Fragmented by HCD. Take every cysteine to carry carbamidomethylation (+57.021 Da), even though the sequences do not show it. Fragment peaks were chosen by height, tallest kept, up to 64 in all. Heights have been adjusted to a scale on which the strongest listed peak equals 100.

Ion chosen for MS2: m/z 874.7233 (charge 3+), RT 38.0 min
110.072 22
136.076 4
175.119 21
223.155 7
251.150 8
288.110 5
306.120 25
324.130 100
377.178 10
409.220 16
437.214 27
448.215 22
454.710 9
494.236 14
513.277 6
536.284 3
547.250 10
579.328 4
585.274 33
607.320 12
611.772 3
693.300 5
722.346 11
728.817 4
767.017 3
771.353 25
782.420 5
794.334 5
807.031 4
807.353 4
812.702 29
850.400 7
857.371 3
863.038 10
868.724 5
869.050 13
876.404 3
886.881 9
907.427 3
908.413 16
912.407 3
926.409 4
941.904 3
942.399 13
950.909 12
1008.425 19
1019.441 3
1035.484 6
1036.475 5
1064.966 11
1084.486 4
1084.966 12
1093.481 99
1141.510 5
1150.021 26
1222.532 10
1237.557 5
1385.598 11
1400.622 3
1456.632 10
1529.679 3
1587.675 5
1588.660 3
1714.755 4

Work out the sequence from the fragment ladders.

The precursor at m/z 874.7233, charge 3+, has a neutral mass of 2621.148 Da.

We read the y series from the C-terminus, starting from water plus a proton (19.018):
y1 175.119: +156.101 = R
y3 377.178: +202.059 = perhaps A + M, or D + S (order unknown)
y4 448.215: +71.037 = A
y5 585.274: +137.059 = H
y6 771.353: +186.079 = W
y7 908.413: +137.060 = H
y8 1036.475: +128.062 = Q
y10 1222.532: +186.057 = perhaps A + D, or E + G (order unknown)
y11 1385.598: +163.066 = Y
y12 1456.632: +71.034 = A
y13 1587.675: +131.043 = M
Step from the last y ion to MH+: 1034.48 = unidentified residues

The b series goes from the N-terminus, and its starting value is a proton (1.007):
b? 324.130: +323.123 = perhaps H + W (order unknown)
b? 437.214: +113.084 = L/I
b? 494.236: +57.022 = G
b? 607.320: +113.084 = L/I
b? 722.346: +115.026 = D
b? 850.400: +128.054 = Q
b? 907.427: +57.027 = G
b? 1035.484: +128.057 = Q
b? 1237.557: +202.073 = perhaps A + M, or D + S (order unknown)
b? 1400.622: +163.065 = Y
b? 1529.679: +129.057 = E
b? 1714.755: +185.076 = perhaps A + N, or G + Q (order unknown)

b 1529.679 plus y 1036.475 differs from the neutral mass plus two protons by 57.01 = G

These steps get as far as <323.123>LGLDQGQMAYEGQHWHA<202.059>R, leaving the gaps open. L is written for L/I.

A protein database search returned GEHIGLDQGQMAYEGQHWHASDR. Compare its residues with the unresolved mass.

GEH weighs 323.123, for the gap of 323.123.
SD weighs 202.059, for the gap of 202.059.
The whole peptide comes to 2621.147 Da, against 2621.148 measured.

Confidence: 99%
Annotation: 324.130 [b3+], 585.274 [y5+], 812.702 [y21+++], 437.214 [b4+], 1150.021 [y20++], 771.353 [y6+], 306.120 [b3-H2O+], 448.215 [y4+], 110.072 [H immonium], 175.119 [y1+], 1008.425 [y17++], 908.413 [y7+], 409.220 [a4+], 494.236 [b5+], 869.050 [precursor-NH3+++], 942.399 [y16-NH3++], 1084.966 [y19-NH3++], 950.909 [y16++], 607.320 [b6+], 1385.598 [y11+], 1064.966 [y18++], 722.346 [b7+], 377.178 [y3+], 1222.532 [y10+], 547.250 [y9++], 1456.632 [y12+], 886.881 [y15++], 454.710 [y7++], 251.150 [internal HI], 850.400 [b8+], 223.155 [internal HI-CO], 1035.484 [b10+], 868.724 [precursor-H2O+++], 1587.675 [y13+], 693.300 [y11++], 1237.557 [b12+], 794.334 [y13++], 1036.475 [y8+], 1141.510 [y20-NH3++], 728.817 [y12++], 926.409 [b17++], 136.076 [Y immonium], 579.328 [a6+], 1714.755 [b16+], 1019.441 [b18++], 611.772 [y10++], 907.427 [b9+], 1400.622 [b13+], 1529.679 [b14+], 941.904 [y16-H2O++], 767.017 [y20+++]